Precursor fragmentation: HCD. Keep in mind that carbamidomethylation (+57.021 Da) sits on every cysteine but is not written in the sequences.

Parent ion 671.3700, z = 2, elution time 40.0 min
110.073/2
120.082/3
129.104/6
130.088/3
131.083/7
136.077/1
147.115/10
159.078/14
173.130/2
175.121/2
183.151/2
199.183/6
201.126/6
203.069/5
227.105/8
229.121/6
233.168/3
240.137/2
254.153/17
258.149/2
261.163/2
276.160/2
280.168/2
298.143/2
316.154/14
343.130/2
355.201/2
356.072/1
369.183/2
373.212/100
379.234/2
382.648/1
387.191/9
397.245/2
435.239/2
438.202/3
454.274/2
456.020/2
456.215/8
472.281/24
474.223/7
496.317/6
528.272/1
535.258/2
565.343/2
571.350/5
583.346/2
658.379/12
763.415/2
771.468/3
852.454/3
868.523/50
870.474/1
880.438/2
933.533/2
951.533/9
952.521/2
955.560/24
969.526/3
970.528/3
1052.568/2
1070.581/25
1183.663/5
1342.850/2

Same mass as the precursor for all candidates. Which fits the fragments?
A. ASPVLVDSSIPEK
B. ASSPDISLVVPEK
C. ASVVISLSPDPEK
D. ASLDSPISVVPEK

Select D (ASLDSPISVVPEK). Matched b and y ions stand at 7 for A, 10 for B, 7 for C and 16 for D.

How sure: firm
Fragment annotation: 147.115 (y1), 276.160 (y2), 373.212 (y3), 472.281 (y4), 571.350 (y5), 658.379 (y6), 771.468 (y7), 868.523 (y8), 955.560 (y9), 1070.581 (y10), 1183.663 (y11), 159.078 (b2), 387.191 (b4), 474.223 (b5), 870.474 (b9), 969.526 (b10), 129.104 (y1-H2O), 130.088 (y1-NH3), 258.149 (y2-H2O), 355.201 (y3-H2O), 454.274 (y4-H2O), 1052.568 (y10-H2O), 254.153 (b3-H2O), 369.183 (b4-H2O), 456.215 (b5-H2O), 852.454 (b9-H2O), 951.533 (b10-H2O), 131.083 (a2), 173.130 (int. SL-CO), 201.126 (int. SL), 203.069 (int. DS), 227.105 (int. PE), 229.121 (int. LD), 298.143 (int. SLD-H2O), 316.154 (int. SLD), 397.245 (int. PISV), 496.317 (int. PISVV), 970.528 (b10 isotope)